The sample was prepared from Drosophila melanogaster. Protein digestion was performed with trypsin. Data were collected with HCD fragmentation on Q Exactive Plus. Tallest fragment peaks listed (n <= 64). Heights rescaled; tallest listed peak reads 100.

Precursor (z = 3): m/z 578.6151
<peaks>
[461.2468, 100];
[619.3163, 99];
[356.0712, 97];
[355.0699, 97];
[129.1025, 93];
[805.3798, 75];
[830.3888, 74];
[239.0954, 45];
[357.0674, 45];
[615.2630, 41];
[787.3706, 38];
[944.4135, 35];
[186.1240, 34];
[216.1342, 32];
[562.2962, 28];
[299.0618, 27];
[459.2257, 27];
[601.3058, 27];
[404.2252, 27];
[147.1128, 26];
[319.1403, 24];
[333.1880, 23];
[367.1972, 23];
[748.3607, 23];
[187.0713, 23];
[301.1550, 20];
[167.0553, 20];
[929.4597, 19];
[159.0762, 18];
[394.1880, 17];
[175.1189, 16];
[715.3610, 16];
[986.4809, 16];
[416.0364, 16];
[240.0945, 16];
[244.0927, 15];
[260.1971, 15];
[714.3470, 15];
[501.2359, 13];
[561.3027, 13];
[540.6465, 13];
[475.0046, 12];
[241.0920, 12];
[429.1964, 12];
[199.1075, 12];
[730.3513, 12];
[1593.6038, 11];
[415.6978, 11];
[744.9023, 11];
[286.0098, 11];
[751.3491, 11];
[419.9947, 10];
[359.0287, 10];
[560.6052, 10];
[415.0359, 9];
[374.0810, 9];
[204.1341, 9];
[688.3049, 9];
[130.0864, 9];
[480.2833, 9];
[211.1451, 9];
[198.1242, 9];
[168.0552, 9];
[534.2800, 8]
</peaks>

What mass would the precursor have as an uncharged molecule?
1732.823 Da, calculated as (m/z − 1.00728) × 3.

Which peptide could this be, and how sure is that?
SKPTTEADVGEGTGASAR, high

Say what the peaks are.
internal GT at 159.0762, y1 at 175.1189, internal AD at 187.0713, b2-H2O at 198.1242, b2-NH3 at 199.1075, b2 at 216.1342, internal GEG at 244.0927, y7-H2O++ at 301.1550, y3 at 333.1880, y9-H2O++ at 394.1880, y4 at 404.2252, b8++ at 415.6978, internal PTTE at 429.1964, y5 at 461.2468, y11-H2O++ at 501.2359, y6 at 562.2962, y7-H2O at 601.3058, internal PTTEAD at 615.2630, y7 at 619.3163, b7 at 715.3610, y8-H2O at 730.3513, y8 at 748.3607, y16-NH3++ at 751.3491, y9-H2O at 787.3706, y9 at 805.3798, b8 at 830.3888, b9 at 929.4597, b10 at 986.4809